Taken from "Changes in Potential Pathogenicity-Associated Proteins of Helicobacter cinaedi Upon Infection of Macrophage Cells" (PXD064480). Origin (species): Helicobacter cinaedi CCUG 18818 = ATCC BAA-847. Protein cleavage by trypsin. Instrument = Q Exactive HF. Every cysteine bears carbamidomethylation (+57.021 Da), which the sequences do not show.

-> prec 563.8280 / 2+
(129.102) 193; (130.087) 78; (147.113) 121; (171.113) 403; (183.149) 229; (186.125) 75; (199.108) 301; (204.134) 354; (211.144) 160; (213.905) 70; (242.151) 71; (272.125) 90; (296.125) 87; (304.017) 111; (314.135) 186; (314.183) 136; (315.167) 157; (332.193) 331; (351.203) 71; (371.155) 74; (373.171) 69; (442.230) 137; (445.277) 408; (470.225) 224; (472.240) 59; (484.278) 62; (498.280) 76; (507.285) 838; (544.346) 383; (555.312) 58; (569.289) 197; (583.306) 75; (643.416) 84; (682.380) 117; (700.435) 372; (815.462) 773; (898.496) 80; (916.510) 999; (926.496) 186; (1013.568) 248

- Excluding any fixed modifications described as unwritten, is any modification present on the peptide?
  No.

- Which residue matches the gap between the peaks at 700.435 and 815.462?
  The gap amounts to 115.027; the matching residue is aspartate (D) at residue mass 115.027.

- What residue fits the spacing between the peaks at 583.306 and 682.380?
  Gap: 99.074 | Match: valine (V) | Residue mass: 99.068

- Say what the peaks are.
  147.11 y1 +K | 204.13 y2 +G | 332.19 y3 +Q | 445.28 y4 +L | 544.35 y5 +V | 643.42 y6 +V | 700.44 y7 +G | 815.46 y8 +D | 916.51 y9 +T | 1013.57 y10 +P | 507.29 y10++ | 211.14 b2 +IP | 583.31 b6 | 682.38 b7 +V | 129.10 y1-H2O | 130.09 y1-NH3 | 186.13 y2-H2O | 314.18 y3-H2O | 315.17 y3-NH3 | 898.50 y9-H2O | 498.28 y10-H2O++ | 183.15 a2 | 555.31 precursor-NH3++ | 171.11 int(PT-CO) | 199.11 int(PT) | 242.15 int(LQ) | 272.13 int(DGV) | 296.13 int(PTD-H2O) | 314.14 int(PTD) | 371.16 int(PTDG) | 373.17 int(TDGV) | 470.23 int(PTDGV)

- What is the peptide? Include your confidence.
  1. IPTDGVVLQGK (prob. 99%)

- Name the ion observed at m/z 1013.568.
  The signal at m/z 1013.568 is annotated y10: the last 10 residues (PTDGVVLQGK), charge 1+.

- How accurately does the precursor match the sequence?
  Calculated m/z 563.8270 implies an error of +1.8 ppm.

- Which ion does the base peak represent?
  Peak at m/z 916.510, assigned y9: the last 9 residues (TDGVVLQGK), charge 1+.

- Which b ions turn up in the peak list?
  b2, b6 and b7.